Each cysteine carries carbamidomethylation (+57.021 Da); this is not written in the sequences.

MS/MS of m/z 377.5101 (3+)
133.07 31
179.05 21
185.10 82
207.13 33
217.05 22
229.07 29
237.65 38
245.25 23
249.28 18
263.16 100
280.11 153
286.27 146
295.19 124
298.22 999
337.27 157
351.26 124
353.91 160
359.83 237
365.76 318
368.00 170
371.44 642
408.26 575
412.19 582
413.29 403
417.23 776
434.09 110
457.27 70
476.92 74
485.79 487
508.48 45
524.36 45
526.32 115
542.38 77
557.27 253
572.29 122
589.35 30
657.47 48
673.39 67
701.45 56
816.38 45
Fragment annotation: 133.07 (a1+), 185.10 (y1+), 207.13 (y3++), 237.65 (b3++), 280.11 (a2+ or y2-H2O+), 286.27 (b4-H2O++), 295.19 (b4++), 298.22 (y2+), 359.83 (b5++), 371.44 (parent-H2O+++), 408.26 (b6-H2O++), 412.19 (y6++), 417.23 (b6++), 457.27 (b3-NH3+), 476.92 (y7-H2O++), 485.79 (y7++), 524.36 (y4-H2O+), 542.38 (y4+), 589.35 (b4+), 657.47 (y5+), 816.38 (b6-NH3+)
Likeliest peptide: CFR[+10.0083]DEDLR[+10.0083]
Confidence in the match: near certain
Not ruled out: n/a
Modifications: a heavy SILAC label on R3 and a heavy SILAC label on R8
Elemental formula: C33[13C]12H71N7[15N]8O16S
Calculated monoisotopic mass: 1129.5089 Da
Share of listed intensity explained: 70%
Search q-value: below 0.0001
Protein: Aspartate--tRNA ligase (aspS, A6QHH2)
Taxon: Staphylococcus aureus
Observed mass: 1129.508 Da

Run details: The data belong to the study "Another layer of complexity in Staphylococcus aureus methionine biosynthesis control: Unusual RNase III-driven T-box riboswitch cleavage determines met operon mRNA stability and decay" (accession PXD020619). Sample from Staphylococcus aureus subsp. aureus str. Newman. Sample details: strain: Newman; material: cells; medium: chemically defined medium without methionine; treatment: methionine addition after methionine deprivation; dose: 10 mM methionine. Protein digestion was performed with trypsin. The fragment scans are low resolution (about ±0.5 m/z).